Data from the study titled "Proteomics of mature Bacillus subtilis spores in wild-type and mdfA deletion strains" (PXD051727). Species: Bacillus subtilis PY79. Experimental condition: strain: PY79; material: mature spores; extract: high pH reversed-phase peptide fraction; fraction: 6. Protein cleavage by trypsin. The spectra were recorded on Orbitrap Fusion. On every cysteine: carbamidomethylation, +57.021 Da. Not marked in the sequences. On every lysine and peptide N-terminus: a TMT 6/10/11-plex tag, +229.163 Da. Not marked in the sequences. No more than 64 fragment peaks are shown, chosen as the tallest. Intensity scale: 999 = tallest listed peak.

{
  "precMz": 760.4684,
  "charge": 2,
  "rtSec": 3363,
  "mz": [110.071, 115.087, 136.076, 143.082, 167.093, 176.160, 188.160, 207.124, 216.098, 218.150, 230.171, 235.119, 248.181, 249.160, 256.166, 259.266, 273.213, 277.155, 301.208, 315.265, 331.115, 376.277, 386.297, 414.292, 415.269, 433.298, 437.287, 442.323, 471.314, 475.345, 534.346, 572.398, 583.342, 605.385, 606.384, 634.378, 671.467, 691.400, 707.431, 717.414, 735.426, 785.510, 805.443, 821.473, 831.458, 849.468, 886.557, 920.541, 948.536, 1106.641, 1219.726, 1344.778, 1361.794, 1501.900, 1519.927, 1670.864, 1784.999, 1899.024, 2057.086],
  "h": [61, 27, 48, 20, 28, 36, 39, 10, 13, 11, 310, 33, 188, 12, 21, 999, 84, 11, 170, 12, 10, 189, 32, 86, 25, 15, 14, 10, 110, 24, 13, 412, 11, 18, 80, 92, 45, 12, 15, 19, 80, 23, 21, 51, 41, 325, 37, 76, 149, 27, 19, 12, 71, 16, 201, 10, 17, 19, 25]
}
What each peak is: 136.076 is Imm-Y | 216.098 is int TN | 230.171 is cleaved tag | 273.213 is a1 | 301.208 is b1 | 376.277 is y1 | 386.297 is a2 | 414.292 is b2 | 471.314 is b3 | 475.345 is y2 | 572.398 is y3 | 606.384 is a4 | 634.378 is b4 | 671.467 is y4 | 707.431 is a5 | 717.414 is b5-H2O | 735.426 is b5 | 785.510 is y5 | 821.473 is a6 | 831.458 is b6-H2O | 849.468 is b6 | 886.557 is y6 | 920.541 is a7 | 948.536 is b7 | 1106.641 is y8 | 1219.726 is y9 | 1519.927 is precursor
Candidate peptides:
1. ALGYTNVPVK (99%)
Error: +3.1 ppm | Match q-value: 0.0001 | Protein match: Large ribosomal subunit protein bL9 (rplI, P37437) | Taxon: Bacillus subtilis | Order not shown by the fragments: none